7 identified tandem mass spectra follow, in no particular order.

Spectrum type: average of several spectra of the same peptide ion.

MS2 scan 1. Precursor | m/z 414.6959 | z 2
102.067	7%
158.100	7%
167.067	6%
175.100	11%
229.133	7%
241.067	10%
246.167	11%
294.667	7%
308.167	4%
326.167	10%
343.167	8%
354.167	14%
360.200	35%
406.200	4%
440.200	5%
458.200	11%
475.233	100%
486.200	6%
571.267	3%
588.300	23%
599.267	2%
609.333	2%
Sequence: Q(pyro)EIDNAR (0.95)
Organism: Rattus norvegicus
Matched peaks:
- 229.133: y2-NH3
- 294.667: y5^2
- 326.167: a3
- 343.167: y3-NH3
- 354.167: b3
- 360.200: y3
- 458.200: y4-NH3
- 475.233: y4
- 571.267: y5-NH3
- 588.300: y5

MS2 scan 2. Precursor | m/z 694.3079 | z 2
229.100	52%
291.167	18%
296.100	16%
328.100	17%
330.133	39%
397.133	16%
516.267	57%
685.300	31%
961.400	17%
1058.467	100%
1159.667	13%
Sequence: NNTPDDSQPQGSK (0.90)
Matched peaks:
- 229.100: b2
- 291.167: y3
- 330.133: b3
- 516.267: y5
- 685.300: precursor-H2O^2
- 961.400: y9
- 1058.467: y10

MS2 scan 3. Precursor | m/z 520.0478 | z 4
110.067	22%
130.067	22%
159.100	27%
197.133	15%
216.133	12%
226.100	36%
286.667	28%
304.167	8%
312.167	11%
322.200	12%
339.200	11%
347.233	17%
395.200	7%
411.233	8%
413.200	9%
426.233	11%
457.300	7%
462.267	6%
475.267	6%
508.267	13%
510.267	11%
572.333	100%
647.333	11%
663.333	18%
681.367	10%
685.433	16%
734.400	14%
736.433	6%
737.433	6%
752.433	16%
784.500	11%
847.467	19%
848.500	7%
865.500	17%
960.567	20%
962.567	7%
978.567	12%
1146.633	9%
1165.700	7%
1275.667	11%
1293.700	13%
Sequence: ELSTLHALLWEVLPQLSK (0.90)
Organism: Rattus norvegicus
Matched peaks:
- 216.133: y2-H2O
- 286.667: y5^2
- 312.167: b3-H2O
- 347.233: y3
- 413.200: b4-H2O
- 426.233: internal PQLS
- 572.333: y5
- 647.333: b11^2
- 663.333: b6-H2O
- 681.367: b6
- 685.433: y6
- 734.400: b7-H2O
- 784.500: y7
- 847.467: b8-H2O
- 865.500: b8
- 960.567: b9-H2O
- 978.567: b9
- 1146.633: b10-H2O
- 1275.667: b11-H2O
- 1293.700: b11

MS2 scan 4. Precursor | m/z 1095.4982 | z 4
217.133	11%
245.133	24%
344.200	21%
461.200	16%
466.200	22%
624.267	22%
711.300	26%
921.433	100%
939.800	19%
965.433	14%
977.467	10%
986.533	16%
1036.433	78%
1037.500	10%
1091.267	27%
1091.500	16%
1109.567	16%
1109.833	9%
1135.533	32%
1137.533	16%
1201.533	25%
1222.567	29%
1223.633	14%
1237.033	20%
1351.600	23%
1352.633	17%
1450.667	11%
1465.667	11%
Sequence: M(ox)C(cam)PETEEQEDDHLSIVTLEEAPFVIVESVDPLSGTC(cam)MR (0.90)
Organism: Rattus norvegicus
Matched peaks:
- 217.133: internal PF-CO
- 245.133: internal PF
- 344.200: internal PFV
- 466.200: y3
- 624.267: y5
- 711.300: y6
- 921.433: y8
- 965.433: b16^2
- 1036.433: y9
- 1091.267: precursor-NH3^4
- 1091.500: precursor-NH3^4 iso1
- 1109.567: y20-H2O^2
- 1135.533: y10
- 1201.533: b20^2
- 1222.567: y11
- 1237.033: b21^2
- 1351.600: y12
- 1450.667: y13

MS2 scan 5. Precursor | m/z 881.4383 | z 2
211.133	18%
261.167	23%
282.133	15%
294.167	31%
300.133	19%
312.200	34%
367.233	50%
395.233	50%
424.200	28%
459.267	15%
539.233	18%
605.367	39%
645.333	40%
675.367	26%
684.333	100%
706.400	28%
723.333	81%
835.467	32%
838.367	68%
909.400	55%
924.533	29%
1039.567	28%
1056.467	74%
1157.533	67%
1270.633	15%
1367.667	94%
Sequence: Q(pyro)GLLPLTFADPSDYNK (0.99)
Organism: Rattus norvegicus
Matched peaks:
- 261.167: y2
- 312.200: internal PLT
- 367.233: a4
- 395.233: b4
- 459.267: internal PLTF
- 539.233: y4
- 605.367: b6
- 645.333: internal PLTFAD
- 684.333: y12^2
- 706.400: b7
- 723.333: y6
- 835.467: b8-H2O
- 838.367: y7
- 909.400: y8
- 924.533: b9
- 1039.567: b10
- 1056.467: y9
- 1157.533: y10
- 1270.633: y11
- 1367.667: y12

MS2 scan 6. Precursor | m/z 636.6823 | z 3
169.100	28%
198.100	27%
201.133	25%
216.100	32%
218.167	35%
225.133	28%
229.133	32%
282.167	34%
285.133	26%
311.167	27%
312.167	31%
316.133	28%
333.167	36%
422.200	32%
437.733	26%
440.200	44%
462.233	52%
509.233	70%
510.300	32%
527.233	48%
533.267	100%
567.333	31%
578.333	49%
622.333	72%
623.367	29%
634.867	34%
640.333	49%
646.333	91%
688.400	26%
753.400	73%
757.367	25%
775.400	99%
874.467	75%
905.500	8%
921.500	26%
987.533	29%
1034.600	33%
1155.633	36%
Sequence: Q(pyro)LSQSLLPAIVELAEDAK (0.99)
Organism: Rattus norvegicus
Matched peaks:
- 169.100: internal PA
- 216.100: internal SQ
- 225.133: b2
- 312.167: b3
- 333.167: y3
- 422.200: b4-H2O
- 437.733: y8^2
- 440.200: b4
- 462.233: y4
- 509.233: b5-H2O
- 510.300: internal PAIVE
- 527.233: b5
- 533.267: y5
- 578.333: y11^2
- 622.333: b6-H2O
- 634.867: y12^2
- 640.333: b6
- 646.333: y6
- 753.400: b7
- 757.367: y7-H2O
- 775.400: y7
- 874.467: y8
- 921.500: b9
- 987.533: y9
- 1034.600: b10
- 1155.633: y11

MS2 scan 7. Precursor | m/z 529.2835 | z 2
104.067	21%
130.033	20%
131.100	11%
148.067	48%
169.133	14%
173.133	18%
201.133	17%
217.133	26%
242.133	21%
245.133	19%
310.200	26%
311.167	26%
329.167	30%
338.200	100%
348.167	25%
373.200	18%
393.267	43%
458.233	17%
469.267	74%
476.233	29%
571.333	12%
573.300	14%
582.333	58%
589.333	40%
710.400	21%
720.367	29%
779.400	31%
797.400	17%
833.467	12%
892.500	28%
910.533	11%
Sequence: Q(pyro)LLMLQSLE (0.99)
Organism: Rattus norvegicus
Matched peaks:
- 148.067: y1
- 245.133: internal LM
- 338.200: b3
- 348.167: y3
- 458.233: y4-H2O
- 469.267: b4
- 476.233: y4
- 571.333: y5-H2O
- 582.333: b5
- 589.333: y5
- 710.400: b6
- 720.367: y6
- 779.400: b7-H2O
- 797.400: b7
- 833.467: y7
- 892.500: b8-H2O
- 910.533: b8

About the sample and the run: Sample: Rattus norvegicus. The experiment used CID for fragmentation.